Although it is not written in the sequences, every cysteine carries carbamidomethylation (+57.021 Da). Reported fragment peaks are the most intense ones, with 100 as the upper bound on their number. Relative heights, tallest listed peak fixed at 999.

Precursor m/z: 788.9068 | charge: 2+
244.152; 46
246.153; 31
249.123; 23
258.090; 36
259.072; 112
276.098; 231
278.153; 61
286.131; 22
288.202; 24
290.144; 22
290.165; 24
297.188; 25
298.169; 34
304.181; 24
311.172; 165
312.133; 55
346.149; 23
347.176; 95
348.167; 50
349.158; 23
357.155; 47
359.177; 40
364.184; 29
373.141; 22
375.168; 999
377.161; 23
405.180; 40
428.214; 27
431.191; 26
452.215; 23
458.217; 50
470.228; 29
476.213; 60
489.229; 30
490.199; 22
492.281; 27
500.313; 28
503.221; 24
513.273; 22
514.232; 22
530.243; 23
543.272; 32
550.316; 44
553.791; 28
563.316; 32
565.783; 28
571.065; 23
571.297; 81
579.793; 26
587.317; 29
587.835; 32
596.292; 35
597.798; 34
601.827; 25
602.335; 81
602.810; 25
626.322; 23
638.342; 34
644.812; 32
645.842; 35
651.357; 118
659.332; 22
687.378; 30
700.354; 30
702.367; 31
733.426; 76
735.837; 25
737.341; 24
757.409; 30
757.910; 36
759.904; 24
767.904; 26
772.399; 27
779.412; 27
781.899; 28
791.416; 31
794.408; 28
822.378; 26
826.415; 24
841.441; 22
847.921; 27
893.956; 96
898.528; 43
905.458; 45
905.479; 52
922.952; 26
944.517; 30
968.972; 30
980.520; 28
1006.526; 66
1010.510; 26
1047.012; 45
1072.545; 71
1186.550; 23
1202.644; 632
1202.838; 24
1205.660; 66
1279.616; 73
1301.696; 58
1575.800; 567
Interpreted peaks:
258.090 → b2-H2O+
259.072 → b2-NH3+
276.098 → b2+
278.153 → y2+
311.172 → b3-CH4SO+
347.176 → a3+
357.155 → b3-H2O+
375.168 → b3+
492.281 → y4+
563.316 → y5+
571.297 → b5+
601.827 → y12++
651.357 → y13++
733.426 → y7+
905.479 → y9+
1006.526 → y10+
1202.644 → y12+
1301.696 → y13+
Putative peptide: M(+15.99)QVPVTGDAVATLMK
P(correct): 0.99
Alternatives: n/a
Mods: oxidation on M1
Molecular formula: C67H117N17O22S2
Monoisotopic mass: 1575.8001 Da
Precursor mass error: -0.6 ppm
Explained intensity: 48%
Bonds covered: 8 of 14
Protein: Probable transcriptional regulatory protein CCNA_03352 (CCNA_03352, B8H462)
Residues: 208-222
Species: Caulobacter vibrioides
Precursor neutral mass: 1575.799 Da
Order not shown by the fragments: M1-Q2, P4-V5, G7-D8, A9-V10, T12-L13, M14-K15

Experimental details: The sample is from Caulobacter vibrioides NA1000. The sample: strain: NA1000; medium: PYE. The peptides come from proteins digested with trypsin. The experiment used timsTOF Pro as its mass spectrometer.